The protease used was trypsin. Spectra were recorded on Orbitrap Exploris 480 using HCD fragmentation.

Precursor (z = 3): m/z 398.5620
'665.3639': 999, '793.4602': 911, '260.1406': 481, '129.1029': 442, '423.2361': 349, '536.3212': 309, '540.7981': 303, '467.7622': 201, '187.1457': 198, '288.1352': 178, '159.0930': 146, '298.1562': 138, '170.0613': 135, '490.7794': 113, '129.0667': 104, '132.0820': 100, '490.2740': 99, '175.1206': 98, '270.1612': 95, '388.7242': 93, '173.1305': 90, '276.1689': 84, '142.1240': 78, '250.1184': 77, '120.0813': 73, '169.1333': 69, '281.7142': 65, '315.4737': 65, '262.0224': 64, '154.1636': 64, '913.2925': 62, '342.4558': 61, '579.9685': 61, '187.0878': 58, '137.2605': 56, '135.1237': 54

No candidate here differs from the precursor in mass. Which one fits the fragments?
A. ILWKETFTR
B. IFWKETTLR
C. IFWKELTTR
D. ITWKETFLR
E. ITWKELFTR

ITWKELFTR, option E. The number of matched b and y ions is 4 for A, 2 for B, 3 for C, 6 for D and 8 for E.

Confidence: 0.99
Matched peaks:
  120.0813 immonium F
  159.0930 immonium W
  175.1206 y1
  187.1457 a2
  260.1406 int. TW-CO
  276.1689 y2
  288.1352 int. TW
  388.7242 y6-NH3^2
  423.2361 y3
  490.2740 y7^2
  490.7794 y7^2+i
  536.3212 y4
  540.7981 y8^2
  665.3639 y5
  793.4602 y6